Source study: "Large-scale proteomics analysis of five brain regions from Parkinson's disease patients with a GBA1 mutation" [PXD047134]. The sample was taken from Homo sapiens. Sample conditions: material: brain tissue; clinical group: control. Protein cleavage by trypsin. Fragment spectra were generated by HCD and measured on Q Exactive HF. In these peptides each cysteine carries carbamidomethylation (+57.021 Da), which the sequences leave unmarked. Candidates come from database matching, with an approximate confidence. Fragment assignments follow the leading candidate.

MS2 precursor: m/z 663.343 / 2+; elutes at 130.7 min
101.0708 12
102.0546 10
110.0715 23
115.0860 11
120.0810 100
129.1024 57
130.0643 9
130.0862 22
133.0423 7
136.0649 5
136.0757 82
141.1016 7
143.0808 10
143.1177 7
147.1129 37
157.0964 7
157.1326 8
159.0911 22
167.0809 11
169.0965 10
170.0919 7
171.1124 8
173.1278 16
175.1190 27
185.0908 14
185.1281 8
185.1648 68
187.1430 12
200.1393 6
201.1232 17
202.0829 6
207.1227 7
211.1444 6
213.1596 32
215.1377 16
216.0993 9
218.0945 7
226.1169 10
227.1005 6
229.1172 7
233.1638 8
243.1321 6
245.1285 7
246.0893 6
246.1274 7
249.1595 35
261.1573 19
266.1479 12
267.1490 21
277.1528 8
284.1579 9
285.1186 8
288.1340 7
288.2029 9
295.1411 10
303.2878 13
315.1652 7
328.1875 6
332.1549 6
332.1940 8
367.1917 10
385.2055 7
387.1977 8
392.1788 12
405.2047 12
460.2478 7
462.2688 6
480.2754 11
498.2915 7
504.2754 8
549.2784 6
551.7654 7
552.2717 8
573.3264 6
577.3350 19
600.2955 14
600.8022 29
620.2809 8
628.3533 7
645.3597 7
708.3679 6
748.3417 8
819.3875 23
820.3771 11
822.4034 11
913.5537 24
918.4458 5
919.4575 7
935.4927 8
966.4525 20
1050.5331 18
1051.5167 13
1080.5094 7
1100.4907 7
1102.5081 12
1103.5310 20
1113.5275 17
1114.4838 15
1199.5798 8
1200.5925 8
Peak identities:
147.1129  y1
261.1573  y2
405.2047  y4
504.2754  y5
748.3417  y7
819.3875  y8
966.4525  y9
1113.5275  y10
213.1596  b2
822.4034  b7
129.1024  y1-H2O
130.0862  y1-NH3
387.1977  y4-H2O
185.1648  a2
102.0546  immonium E
120.0810  immonium F
Interpretation: LVFFAEDVGSNK, probability 99%
Calculated monoisotopic mass: 1324.6663 Da; Cleavages seen: 8 of 11; Measured neutral mass: 1324.671 Da; Order not shown by the fragments: L1-V2, E6-D7, G9-S10